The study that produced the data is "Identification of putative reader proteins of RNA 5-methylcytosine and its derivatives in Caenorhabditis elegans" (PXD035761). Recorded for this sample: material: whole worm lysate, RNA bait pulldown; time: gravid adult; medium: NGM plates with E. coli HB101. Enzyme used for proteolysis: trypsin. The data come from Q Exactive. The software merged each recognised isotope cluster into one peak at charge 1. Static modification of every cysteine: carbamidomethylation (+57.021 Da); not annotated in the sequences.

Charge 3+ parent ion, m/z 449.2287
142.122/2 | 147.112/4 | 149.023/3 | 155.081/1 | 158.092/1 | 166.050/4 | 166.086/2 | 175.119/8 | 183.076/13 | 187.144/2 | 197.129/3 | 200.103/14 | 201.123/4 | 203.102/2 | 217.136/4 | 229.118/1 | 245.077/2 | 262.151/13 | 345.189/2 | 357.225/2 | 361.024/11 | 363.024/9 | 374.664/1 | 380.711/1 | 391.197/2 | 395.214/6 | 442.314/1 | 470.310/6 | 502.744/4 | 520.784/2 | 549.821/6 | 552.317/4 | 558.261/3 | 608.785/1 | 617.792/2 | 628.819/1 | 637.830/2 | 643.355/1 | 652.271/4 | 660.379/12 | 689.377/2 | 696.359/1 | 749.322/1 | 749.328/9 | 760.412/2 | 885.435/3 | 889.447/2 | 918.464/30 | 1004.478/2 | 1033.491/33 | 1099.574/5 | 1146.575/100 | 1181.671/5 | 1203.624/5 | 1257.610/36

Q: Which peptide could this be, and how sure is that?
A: AQLDEELRESR
Estimated confidence: 99%

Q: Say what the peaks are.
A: 1146.575 is y9; 1257.610 is y10-NH3; 1033.491 is y8; 918.464 is y7; 200.103 is b2; 183.076 is b2-NH3; 262.151 is y2; 660.379 is y5; 175.119 is y1; 395.214 is y6++; 201.123 is int LD-CO; 245.077 is int DE; 391.197 is y3; 643.355 is y5-NH3; 628.819 is y10-H2O++; 158.092 is y1-NH3; 229.118 is int LD

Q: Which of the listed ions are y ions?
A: y1, y2, y3, y5, y6, y7, y8 and y9.

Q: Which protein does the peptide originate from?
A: RRM domain-containing protein (nono-1, B3GWA1), residues 324 to 334.